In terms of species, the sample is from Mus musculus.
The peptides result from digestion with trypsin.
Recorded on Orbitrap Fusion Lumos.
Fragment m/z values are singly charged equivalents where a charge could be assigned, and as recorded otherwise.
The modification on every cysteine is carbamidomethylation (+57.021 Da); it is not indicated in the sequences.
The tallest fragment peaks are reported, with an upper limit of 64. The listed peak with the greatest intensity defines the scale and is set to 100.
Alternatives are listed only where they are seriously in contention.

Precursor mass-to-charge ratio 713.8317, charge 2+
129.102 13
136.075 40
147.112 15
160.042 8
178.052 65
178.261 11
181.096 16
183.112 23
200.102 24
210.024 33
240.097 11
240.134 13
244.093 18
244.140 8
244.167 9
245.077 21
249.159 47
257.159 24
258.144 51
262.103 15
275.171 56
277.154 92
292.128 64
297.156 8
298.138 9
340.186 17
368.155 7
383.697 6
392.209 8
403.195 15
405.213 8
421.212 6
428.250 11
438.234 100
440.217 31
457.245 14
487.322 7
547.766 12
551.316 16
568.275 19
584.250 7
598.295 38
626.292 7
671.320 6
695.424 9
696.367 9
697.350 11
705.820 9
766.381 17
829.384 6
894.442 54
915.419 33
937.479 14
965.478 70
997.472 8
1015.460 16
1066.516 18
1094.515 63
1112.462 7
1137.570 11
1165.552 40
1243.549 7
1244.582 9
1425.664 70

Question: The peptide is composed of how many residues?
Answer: Its length is 13 residues.

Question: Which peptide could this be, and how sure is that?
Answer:
#1 SRPQEPAQAEAQD | 99%

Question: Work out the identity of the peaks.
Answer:
ion	m/z
y2	262.103
b2	244.140
b5	598.295
b7	766.381
b7²⁺	383.697
b8	894.442
b9	965.478
b10	1094.515
b10²⁺	547.766
b11	1165.552
y2-H2O	244.093
y2-NH3	245.077
a9	937.479
a11	1137.570
internal PAQ	297.156
internal EPA	298.138
internal PAQAEA	568.275

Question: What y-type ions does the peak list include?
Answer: y2.